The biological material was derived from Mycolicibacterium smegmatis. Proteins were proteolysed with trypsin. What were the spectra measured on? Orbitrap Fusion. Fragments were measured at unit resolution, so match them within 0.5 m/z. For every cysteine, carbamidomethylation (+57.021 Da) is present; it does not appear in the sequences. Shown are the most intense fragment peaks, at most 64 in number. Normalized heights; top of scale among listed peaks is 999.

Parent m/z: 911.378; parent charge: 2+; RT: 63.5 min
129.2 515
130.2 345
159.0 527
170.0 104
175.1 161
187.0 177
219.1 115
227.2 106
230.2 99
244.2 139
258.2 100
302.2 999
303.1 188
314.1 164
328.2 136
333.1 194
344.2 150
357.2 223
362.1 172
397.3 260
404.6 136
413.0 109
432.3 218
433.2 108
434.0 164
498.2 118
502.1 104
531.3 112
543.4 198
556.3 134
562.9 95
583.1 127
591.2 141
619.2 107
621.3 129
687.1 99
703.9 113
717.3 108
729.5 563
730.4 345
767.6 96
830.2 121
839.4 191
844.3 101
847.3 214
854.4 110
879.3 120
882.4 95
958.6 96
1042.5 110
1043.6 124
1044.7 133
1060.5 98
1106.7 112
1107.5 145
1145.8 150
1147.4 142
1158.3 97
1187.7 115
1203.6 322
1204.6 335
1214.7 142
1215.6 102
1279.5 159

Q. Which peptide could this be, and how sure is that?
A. ADDMWGSTNDPNNAWK 0.99

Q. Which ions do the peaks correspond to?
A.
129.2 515 y1-H2O
130.2 345 unknown
159.0 527 unknown
170.0 104 unknown
175.1 161 unknown
187.0 177 b2
219.1 115 unknown
227.2 106 unknown
230.2 99 unknown
244.2 139 unknown
258.2 100 unknown
302.2 999 b3
303.1 188 unknown
314.1 164 unknown
328.2 136 unknown
333.1 194 y2
344.2 150 unknown
357.2 223 unknown
362.1 172 unknown
397.3 260 unknown
404.6 136 unknown
413.0 109 unknown
432.3 218 unknown
433.2 108 unknown
434.0 164 unknown
498.2 118 unknown
502.1 104 unknown
531.3 112 unknown
543.4 198 unknown
556.3 134 unknown
562.9 95 unknown
583.1 127 unknown
591.2 141 a5
619.2 107 b5
621.3 129 unknown
687.1 99 unknown
703.9 113 unknown
717.3 108 unknown
729.5 563 y6
730.4 345 y6 M+1
767.6 96 unknown
830.2 121 unknown
839.4 191 unknown
844.3 101 y7
847.3 214 unknown
854.4 110 unknown
879.3 120 unknown
882.4 95 unknown
958.6 96 y8
1042.5 110 y9-NH3
1043.6 124 unknown
1044.7 133 unknown
1060.5 98 unknown
1106.7 112 unknown
1107.5 145 unknown
1145.8 150 unknown
1147.4 142 unknown
1158.3 97 unknown
1187.7 115 unknown
1203.6 322 y11
1204.6 335 unknown
1214.7 142 unknown
1215.6 102 unknown
1279.5 159 unknown

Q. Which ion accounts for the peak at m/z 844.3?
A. m/z 844.3 is assigned as y7, that is, the last 7 residues (DPNNAWK), charge 1+.

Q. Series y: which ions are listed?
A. y2, y6, y7, y8 and y11.